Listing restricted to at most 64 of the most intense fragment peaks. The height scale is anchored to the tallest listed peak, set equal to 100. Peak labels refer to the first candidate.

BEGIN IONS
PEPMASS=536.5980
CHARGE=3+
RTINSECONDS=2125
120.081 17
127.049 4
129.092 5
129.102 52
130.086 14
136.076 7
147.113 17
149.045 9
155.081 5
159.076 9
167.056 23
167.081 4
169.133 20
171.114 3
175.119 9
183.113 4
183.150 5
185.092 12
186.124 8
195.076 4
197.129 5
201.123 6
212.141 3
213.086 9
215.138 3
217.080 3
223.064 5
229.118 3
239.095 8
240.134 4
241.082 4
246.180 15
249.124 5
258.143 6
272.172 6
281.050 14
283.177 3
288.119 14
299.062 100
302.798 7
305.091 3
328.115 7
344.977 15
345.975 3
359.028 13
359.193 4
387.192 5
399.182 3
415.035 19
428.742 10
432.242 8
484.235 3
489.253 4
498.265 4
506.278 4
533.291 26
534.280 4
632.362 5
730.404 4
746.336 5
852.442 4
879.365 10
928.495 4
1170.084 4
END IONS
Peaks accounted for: y1-18 (129.10), y5 (533.29), F immonium (120.08), y1 (147.11), y2 (246.18), y1-17 (130.09), b7 (879.37), y4 (432.24), y5-18^2 (258.14), b6-18 (746.34), y6 (632.36)
Likeliest peptide: KFEEETDPVTGEVK - high
Calculated monoisotopic mass: 1606.7726 Da
Mass error: -0.3 ppm
Intensity explained: 28%
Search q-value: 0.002
Peptide ends: one end was not made by the enzyme
Residues the ladder does not order: K1-D7, G11-E12

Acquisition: Recorded for this sample: material: conidial surface peptides (trypsin shaving); medium: potato dextrose agar. Digest: trypsin. The mass spectrometer used for acquisition was Q Exactive HF.